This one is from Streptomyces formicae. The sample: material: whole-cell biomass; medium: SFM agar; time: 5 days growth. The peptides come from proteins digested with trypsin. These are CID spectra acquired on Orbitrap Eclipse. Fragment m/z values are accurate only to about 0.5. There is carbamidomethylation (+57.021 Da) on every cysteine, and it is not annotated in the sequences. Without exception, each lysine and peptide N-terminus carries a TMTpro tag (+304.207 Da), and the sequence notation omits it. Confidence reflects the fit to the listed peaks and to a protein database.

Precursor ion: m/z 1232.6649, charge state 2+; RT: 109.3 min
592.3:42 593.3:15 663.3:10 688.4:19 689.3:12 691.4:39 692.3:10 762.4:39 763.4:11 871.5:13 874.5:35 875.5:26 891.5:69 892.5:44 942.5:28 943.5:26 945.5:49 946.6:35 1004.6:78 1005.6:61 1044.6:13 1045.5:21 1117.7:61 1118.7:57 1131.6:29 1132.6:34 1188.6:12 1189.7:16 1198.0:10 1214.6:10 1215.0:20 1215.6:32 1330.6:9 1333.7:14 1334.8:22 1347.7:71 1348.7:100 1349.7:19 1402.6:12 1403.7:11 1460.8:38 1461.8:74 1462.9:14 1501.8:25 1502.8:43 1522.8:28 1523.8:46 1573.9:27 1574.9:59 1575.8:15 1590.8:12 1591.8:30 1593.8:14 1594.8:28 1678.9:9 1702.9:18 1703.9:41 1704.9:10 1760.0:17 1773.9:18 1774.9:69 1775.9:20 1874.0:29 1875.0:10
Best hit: ASEVAELIDTSVASVNSALQR 0.99
PTMs: only the fixed ones | Theoretical neutral mass: 2463.3141 Da | Bonds covered: 12 of 20 | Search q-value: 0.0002 | Taxon: Streptomyces formicae | Neutral mass: 2463.315 Da
What each peak is:
- 592.3: b3
- 593.3: b3 isotope
- 663.3: a4
- 688.4: y6
- 691.4: b4
- 692.3: b4 isotope
- 762.4: b5
- 763.4: b5 isotope
- 874.5: y8
- 891.5: b6
- 892.5: b6 isotope
- 945.5: y9
- 946.6: y9 isotope
- 1004.6: b7
- 1005.6: b7 isotope
- 1044.6: y10
- 1045.5: y20^2
- 1117.7: b8
- 1131.6: y11
- 1214.6: b9-18 or y12-18
- 1330.6: y13-17
- 1333.7: b10
- 1347.7: y13
- 1460.8: y14
- 1501.8: b12-18
- 1573.9: y15
- 1590.8: b13
- 1702.9: y16
- 1773.9: y17
- 1874.0: b16-17
- 1875.0: b16-17 isotope